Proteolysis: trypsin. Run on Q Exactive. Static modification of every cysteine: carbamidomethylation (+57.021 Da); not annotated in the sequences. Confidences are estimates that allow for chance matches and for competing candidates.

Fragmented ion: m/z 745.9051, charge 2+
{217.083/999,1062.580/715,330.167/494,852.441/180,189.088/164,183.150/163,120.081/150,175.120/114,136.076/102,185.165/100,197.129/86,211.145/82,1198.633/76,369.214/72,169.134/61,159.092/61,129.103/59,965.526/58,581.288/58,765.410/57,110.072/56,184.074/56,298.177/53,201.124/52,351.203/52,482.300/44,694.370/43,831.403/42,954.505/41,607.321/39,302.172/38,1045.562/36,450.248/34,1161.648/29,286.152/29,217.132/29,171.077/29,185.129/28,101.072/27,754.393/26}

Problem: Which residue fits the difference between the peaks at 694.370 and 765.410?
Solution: gap=71.040; residue=alanine (A); residue mass=71.037

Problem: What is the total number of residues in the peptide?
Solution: Residue count: 13.

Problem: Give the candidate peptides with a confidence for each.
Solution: SELVPLSAIMFQR (confidence 99%)

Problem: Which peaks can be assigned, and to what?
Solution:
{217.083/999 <b2>,1062.580/715 <y9>,330.167/494 <b3>,852.441/180 <y7>,189.088/164 <a2>,183.150/163 <PL-CO internal>,120.081/150 <imm. F>,175.120/114 <y1>,136.076/102 <?>,185.165/100 <?>,197.129/86 <VP internal>,211.145/82 <PL internal>,1198.633/76 <?>,369.214/72 <PLSA internal>,169.134/61 <VP-CO internal>,159.092/61 <?>,129.103/59 <?>,965.526/58 <y8>,581.288/58 <y4>,765.410/57 <y6>,110.072/56 <?>,184.074/56 <?>,298.177/53 <PLS internal>,201.124/52 <LS internal>,351.203/52 <?>,482.300/44 <PLSAI internal>,694.370/43 <y5>,831.403/42 <?>,954.505/41 <?>,607.321/39 <?>,302.172/38 <a3>,1045.562/36 <y9-NH3>,450.248/34 <y3>,1161.648/29 <y10>,286.152/29 <y2-NH3>,217.132/29 <?>,171.077/29 <?>,185.129/28 <AI internal>,101.072/27 <imm. Q>,754.393/26 <?>}

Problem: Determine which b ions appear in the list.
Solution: b2 and b3.

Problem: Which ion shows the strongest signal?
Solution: The peak at m/z 217.083 belongs to b2, i.e. the first 2 residues (SE), charge 1+.